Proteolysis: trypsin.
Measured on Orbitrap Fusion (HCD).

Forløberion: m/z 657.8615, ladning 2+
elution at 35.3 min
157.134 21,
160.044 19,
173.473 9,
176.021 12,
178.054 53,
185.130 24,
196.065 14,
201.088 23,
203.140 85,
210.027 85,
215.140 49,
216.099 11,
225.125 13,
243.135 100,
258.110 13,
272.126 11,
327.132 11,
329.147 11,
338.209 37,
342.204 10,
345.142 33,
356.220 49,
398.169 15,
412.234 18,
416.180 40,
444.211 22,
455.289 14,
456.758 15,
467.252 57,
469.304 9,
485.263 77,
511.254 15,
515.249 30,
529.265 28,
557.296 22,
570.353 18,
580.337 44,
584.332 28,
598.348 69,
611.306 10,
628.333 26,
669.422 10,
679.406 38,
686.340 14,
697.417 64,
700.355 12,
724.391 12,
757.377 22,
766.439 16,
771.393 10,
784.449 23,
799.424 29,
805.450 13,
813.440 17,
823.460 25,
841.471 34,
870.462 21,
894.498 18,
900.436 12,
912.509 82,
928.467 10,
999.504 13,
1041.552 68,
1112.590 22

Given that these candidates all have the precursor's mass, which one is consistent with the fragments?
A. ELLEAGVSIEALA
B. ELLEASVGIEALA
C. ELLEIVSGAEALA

Chosen: C (ELLEIVSGAEALA). How many b and y ions does each candidate match? 8 for A, 8 for B and 11 for C.

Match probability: 99%
Matched peaks: y2-H2O+ (185.13), int. AE (201.09), y2+ (203.14), a2+ (215.14), int. SGA (216.10), b2-H2O+ (225.13), b2+ (243.14), int. GAE (258.11), int. AEA (272.13), int. GAEA (329.15), b3-H2O+ (338.21), int. EIV (342.20), int. SGAE (345.14), b3+ (356.22), int. LEIV (455.29), b4-H2O+ (467.25), int. LLEI (469.30), b4+ (485.26), a5+ (570.35), b5-H2O+ (580.34), b5+ (598.35), a6+ (669.42), b6-H2O+ (679.41), b6+ (697.42), b7-H2O+ (766.44), b7+ (784.45), b8-H2O+ (823.46), b8+ (841.47), b9-H2O+ (894.50), b9+ (912.51), b10+ (1041.55), b11+ (1112.59)